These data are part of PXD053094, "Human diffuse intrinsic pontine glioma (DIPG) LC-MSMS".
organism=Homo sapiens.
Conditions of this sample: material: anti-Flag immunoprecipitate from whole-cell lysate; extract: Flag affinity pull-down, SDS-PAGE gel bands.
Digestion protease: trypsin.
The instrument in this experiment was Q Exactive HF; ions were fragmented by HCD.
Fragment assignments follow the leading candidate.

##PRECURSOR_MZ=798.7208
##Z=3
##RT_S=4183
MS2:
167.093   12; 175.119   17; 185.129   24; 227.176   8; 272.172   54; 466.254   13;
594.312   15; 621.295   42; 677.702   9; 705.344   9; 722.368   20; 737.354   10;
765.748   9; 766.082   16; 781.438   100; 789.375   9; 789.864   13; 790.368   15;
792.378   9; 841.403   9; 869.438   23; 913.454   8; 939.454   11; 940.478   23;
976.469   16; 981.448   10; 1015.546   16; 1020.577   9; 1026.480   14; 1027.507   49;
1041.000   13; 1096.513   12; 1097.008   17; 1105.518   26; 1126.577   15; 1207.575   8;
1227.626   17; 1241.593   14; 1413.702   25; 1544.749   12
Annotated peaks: y(1) (175.119), y(2) (272.172), y(3) (466.254), y(4) (594.312), y(5) (722.368), y(6) (869.438), y(7) (940.478), y(8) (1027.507), y(9) (1126.577), y(10) (1227.626), y(11) (1413.702), y(12) (1544.749), y(13)++ (841.403), y(16)++ (976.469), y(17)++ (1041.000), y(18)++ (1105.518), b(2) (185.129), b(9) (981.448), y(5)-NH3 (705.344), y(15)-NH3++ (939.454), y(18)-H2O++ (1096.513), y(18)-NH3++ (1097.008)
Peptide candidates:
1. AIEEGVNHMWTVSAFQQH[Carbamidomethyl]PR (0.90)
Elemental formula: C105H156N32O31S
Bond coverage: 16 of 19
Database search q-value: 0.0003
Precursor neutral mass: 2393.141 Da